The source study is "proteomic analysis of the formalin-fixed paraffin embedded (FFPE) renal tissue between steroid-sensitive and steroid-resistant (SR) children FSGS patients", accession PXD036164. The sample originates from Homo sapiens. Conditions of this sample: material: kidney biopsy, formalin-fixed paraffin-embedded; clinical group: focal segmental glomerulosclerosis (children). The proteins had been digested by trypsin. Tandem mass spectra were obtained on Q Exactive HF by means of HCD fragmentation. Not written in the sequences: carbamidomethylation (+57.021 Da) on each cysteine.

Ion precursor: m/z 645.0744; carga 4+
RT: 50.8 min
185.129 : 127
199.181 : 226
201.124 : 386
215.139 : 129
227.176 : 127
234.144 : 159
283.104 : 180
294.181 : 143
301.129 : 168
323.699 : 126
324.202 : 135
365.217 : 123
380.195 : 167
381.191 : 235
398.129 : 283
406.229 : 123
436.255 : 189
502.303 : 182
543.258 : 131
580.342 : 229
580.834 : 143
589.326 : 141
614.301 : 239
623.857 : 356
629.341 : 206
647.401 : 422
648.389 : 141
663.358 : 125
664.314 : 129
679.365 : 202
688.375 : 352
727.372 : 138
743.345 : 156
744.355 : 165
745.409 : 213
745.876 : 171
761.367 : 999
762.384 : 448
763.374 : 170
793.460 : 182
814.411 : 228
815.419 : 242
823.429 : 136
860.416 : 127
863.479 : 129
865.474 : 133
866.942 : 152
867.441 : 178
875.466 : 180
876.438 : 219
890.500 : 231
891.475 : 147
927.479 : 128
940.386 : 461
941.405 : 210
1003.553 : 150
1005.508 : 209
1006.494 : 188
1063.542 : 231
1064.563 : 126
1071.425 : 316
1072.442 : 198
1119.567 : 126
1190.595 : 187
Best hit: EGNDLYHEMIESGVINLK[Methyl]DATSK
Chance of being right: 30%
Alternative assignments: EGNDLYHEMIESGVINLKD[Methyl]ATSK, probability 10%; something else, probability 60%
Localization is not certain.
Peaks accounted for (top candidate): {"y2 +SK": 234.144, "y4 +AT": 406.229, "y6 +K[Methyl]D": 663.358, "y8 +NL": 890.500, "y9++ +I": 502.303, "y11++ +GV": 580.342, "y12++ +S": 623.857, "y13++ +E": 688.375, "y13-H2O++": 679.365, "b3-H2O": 283.104, "b4-H2O": 398.129, "b8-H2O": 940.386, "b9-H2O": 1071.425, "int(LYHE)": 543.258}